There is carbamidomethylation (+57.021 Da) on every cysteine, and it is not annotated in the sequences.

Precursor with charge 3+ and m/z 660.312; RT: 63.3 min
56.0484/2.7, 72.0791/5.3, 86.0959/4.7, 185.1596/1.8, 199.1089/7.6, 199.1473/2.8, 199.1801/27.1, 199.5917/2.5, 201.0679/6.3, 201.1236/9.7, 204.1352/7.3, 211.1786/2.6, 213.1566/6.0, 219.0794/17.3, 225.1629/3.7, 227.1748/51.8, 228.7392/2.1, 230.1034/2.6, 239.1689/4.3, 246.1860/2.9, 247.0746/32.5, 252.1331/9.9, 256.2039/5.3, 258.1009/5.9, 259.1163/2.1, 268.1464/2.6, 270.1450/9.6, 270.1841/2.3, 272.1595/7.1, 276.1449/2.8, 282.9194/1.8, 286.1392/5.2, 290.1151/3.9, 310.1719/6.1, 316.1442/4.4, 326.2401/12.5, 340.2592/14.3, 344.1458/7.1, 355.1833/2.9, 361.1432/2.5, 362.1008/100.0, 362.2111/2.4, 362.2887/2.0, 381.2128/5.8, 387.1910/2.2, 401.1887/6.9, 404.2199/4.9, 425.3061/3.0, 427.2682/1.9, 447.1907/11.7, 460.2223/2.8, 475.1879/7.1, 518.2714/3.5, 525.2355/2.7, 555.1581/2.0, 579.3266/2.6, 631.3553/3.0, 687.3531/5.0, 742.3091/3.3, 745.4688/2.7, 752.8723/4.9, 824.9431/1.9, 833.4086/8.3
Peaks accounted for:
ion	m/z
y2	310.1719
y3	381.2128
y4	518.2714
y5	631.3553
y7	833.4086
y14(2+)	752.8723
b2	247.0746
b3	362.1008
b4	475.1879
a2	219.0794
a4	447.1907
int PTA-18	252.1331
int PTA	270.1450
int SAL	272.1595
int AMS	290.1151
int DDL	344.1458
imm. L/I	86.0959
Interpretation: MDDLPTAMSALSDLHAYK
Match probability: 90%
Calculated mass: 1977.9176 Da; Explained intensity: 48%; Bond coverage: 8 of 17; Stretches of unproven order: M1-D2, P5-L11, S12-D13, Y17-K18

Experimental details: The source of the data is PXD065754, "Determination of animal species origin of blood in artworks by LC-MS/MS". The sample: extract: tryptic peptide digest. Protease used: trypsin. Data were collected on timsTOF HT.